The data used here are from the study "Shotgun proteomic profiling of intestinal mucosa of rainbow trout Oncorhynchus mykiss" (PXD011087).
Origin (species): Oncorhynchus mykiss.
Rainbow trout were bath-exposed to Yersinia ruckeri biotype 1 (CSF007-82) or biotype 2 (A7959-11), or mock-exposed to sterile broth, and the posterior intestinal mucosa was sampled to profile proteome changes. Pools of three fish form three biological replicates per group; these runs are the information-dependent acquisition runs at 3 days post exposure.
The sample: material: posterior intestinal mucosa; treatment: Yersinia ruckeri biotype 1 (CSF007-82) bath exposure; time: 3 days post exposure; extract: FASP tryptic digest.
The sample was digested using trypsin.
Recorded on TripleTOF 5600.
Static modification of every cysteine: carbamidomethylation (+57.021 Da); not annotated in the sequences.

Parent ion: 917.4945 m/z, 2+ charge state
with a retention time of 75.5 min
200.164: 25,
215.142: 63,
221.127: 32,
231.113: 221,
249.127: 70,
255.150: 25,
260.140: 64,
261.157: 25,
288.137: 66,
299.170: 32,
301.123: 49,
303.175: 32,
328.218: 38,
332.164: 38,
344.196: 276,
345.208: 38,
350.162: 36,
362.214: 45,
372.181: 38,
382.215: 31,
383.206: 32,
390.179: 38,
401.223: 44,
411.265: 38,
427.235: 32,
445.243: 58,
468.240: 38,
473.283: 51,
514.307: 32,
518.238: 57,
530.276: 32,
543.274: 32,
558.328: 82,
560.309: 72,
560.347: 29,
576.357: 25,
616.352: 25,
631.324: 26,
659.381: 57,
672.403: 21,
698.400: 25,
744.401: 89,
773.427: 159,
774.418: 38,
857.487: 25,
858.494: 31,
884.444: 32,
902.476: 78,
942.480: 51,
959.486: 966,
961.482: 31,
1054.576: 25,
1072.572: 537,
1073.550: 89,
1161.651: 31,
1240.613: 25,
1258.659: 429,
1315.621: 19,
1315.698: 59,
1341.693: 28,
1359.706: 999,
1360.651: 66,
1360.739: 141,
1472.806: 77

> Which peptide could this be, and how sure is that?
1. FTLITWIGENVSGLQR, probability 0.99

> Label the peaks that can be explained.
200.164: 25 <?>,
215.142: 63 <?>,
221.127: 32 <a2>,
231.113: 221 <b2-H2O>,
249.127: 70 <b2>,
255.150: 25 <?>,
260.140: 64 <internal-TW-CO>,
261.157: 25 <?>,
288.137: 66 <internal-TW>,
299.170: 32 <internal-GLQ>,
301.123: 49 <?>,
303.175: 32 <y2>,
328.218: 38 <?>,
332.164: 38 <?>,
344.196: 276 <b3-H2O>,
345.208: 38 <?>,
350.162: 36 <?>,
362.214: 45 <b3>,
372.181: 38 <?>,
382.215: 31 <?>,
383.206: 32 <?>,
390.179: 38 <?>,
401.223: 44 <?>,
411.265: 38 <?>,
427.235: 32 <?>,
445.243: 58 <?>,
468.240: 38 <?>,
473.283: 51 <y4>,
514.307: 32 <?>,
518.238: 57 <?>,
530.276: 32 <?>,
543.274: 32 <?>,
558.328: 82 <b5-H2O>,
560.309: 72 <y5>,
560.347: 29 <?>,
576.357: 25 <?>,
616.352: 25 <?>,
631.324: 26 <?>,
659.381: 57 <y6>,
672.403: 21 <?>,
698.400: 25 <?>,
744.401: 89 <b6-H2O>,
773.427: 159 <y7>,
774.418: 38 <?>,
857.487: 25 <b7-H2O>,
858.494: 31 <?>,
884.444: 32 <y8-H2O>,
902.476: 78 <y8>,
942.480: 51 <y9-NH3>,
959.486: 966 <y9>,
961.482: 31 <?>,
1054.576: 25 <y10-H2O>,
1072.572: 537 <y10>,
1073.550: 89 <?>,
1161.651: 31 <?>,
1240.613: 25 <?>,
1258.659: 429 <y11>,
1315.621: 19 <?>,
1315.698: 59 <?>,
1341.693: 28 <y12-H2O>,
1359.706: 999 <y12>,
1360.651: 66 <?>,
1360.739: 141 <?>,
1472.806: 77 <y13>

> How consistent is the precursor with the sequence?
Calculated m/z: 917.4965; error: -2.2 ppm.

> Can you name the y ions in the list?
y2, y4, y5, y6, y7, y8, y9, y10, y11, y12 and y13.

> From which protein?
Coactosin-like protein (LOC110494385, A0A8C7PZF1), residues 76 to 91 (other genes whose proteins hold it: 2).